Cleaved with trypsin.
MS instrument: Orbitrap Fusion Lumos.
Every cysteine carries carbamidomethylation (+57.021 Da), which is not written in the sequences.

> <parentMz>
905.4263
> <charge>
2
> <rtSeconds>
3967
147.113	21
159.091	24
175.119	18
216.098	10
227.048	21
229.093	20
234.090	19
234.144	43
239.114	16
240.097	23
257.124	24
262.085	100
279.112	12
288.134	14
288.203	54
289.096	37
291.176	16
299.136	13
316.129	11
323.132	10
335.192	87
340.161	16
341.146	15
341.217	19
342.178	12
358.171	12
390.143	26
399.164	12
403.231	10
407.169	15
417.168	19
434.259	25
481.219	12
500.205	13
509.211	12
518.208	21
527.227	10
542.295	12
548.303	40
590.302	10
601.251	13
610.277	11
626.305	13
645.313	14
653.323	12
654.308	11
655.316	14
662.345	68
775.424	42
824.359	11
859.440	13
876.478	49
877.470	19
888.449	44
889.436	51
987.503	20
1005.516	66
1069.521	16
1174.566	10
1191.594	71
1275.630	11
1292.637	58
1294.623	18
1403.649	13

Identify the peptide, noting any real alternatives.
1. TCQQTWETLNNVTSK: 0.99

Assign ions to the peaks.
147.113: y1, 159.091: Imm-W, 229.093: int. NN, 234.090: a2, 234.144: y2, 257.124: int. QQ, 262.085: b2, 288.134: int. TW, 289.096: int. CQ, 316.129: int. WE, 335.192: y3, 340.161: int. QQT-18, 342.178: int. LNN, 358.171: int. QQT, 390.143: b3, 434.259: y4, 518.208: b4, 548.303: y5, 645.313: y6-17, 662.345: y6, 775.424: y7, 859.440: y8-17, 876.478: y8, 987.503: y9-18, 1005.516: y9, 1174.566: y10-17, 1191.594: y10, 1275.630: y11-17, 1292.637: y11

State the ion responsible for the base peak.
The peak at m/z 262.085 is assigned to b2, which represents the first 2 residues (TC), charge 1+.

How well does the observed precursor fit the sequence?
The computed m/z is 905.4254; the error is therefore +1.0 ppm.

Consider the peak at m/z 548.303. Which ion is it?
m/z 548.303 represents y5, namely the last 5 residues (NVTSK), charge 1+.